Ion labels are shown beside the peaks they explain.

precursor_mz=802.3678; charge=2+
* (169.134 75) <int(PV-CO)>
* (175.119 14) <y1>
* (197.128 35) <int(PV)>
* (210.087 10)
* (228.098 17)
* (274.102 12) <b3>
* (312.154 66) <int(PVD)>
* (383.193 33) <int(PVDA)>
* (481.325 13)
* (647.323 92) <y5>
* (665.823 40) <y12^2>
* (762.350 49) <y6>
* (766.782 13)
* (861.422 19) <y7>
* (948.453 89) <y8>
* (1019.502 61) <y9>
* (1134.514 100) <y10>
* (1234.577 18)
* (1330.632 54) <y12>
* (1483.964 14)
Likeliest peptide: DGTPVDASVDGTWQR
Certainty: confident
Runners-up: nothing close
Modified residues: none
Molecular formula: C67H102N20O26
Calculated mass: 1602.7274 Da
Mass error: -4.0 ppm
Cleavages seen: 8 of 14
Protein: Vitamin B12-dependent ribonucleotide reductase (nrdJa, Q9HT76)

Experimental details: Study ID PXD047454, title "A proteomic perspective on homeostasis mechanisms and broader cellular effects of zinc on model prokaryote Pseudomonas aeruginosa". Derived from Pseudomonas aeruginosa PAO1. Sample conditions: material: cells; medium: M9 minimal medium; time: 16 h (mid-log phase). Proteins were proteolysed with trypsin. MS instrument: Q Exactive.